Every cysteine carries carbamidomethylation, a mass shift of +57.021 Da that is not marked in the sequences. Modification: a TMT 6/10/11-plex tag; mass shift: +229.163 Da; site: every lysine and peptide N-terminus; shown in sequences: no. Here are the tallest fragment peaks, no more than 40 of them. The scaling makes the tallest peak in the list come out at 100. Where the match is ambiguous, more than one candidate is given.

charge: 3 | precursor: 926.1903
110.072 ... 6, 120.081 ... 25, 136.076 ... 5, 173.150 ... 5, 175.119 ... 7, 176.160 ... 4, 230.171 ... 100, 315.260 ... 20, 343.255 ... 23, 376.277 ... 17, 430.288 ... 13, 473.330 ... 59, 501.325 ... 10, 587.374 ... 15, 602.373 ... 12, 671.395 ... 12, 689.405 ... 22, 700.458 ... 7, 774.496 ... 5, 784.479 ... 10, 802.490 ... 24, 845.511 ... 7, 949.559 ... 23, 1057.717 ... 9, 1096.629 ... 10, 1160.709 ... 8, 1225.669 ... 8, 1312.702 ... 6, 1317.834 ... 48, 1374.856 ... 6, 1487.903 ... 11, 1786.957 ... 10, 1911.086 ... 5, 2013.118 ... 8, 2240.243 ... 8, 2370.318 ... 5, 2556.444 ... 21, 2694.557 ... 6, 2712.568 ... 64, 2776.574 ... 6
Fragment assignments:
y1	376.277
y2	473.330
y3	587.374
y4	700.458
y5	1057.717
y7	1317.834
b1	343.255
b2	430.288
b3	501.325
b4	602.373
b5	689.405
b6	802.490
b7	949.559
b8	1096.629
b9	1225.669
b10	1312.702
y9-CH4SO	1487.903
y12-CH4SO	1911.086
y17-CH4SO	2370.318
b5-H2O	671.395
b6-H2O	784.479
b14-CH4SO	2013.118
b16-CH4SO	2240.243
a1	315.260
a6	774.496
prec	2776.574
int(PYKLN)	845.511
imm F	120.081
imm Y	136.076
whole tag	230.171
Peptide call: ISATSIFFESM(ox)PYKLNPK [99%]
Modified residues: oxidation on M11
Monoisotopic mass: 2775.5490 Da
Mass error: +0.0 ppm
Matched intensity: 79%
Bonds covered: 16 of 17
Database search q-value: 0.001
Protein match: Serine hydroxymethyltransferase, mitochondrial (SHMT2, P34897)
Position in protein: 183-200
Order taken from the database: P12-Y13

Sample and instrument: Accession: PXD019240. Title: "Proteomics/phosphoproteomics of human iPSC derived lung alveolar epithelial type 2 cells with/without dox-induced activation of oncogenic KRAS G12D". This sample is of Homo sapiens origin. Experimental condition: strain: iPSC line with NKX2-1 GFP and SFTPC tdTomato reporters; material: iPSC-derived alveolar epithelial type 2 cells; genotype: doxycycline-inducible KRAS G12D in AAVS1; extract: whole proteome; tmt mix: doxycycline vs vehicle. The peptides result from digestion with trypsin. Analysis was carried out on Q Exactive HF-X. Fragment m/z values are singly charged equivalents where a charge could be assigned, and as recorded otherwise.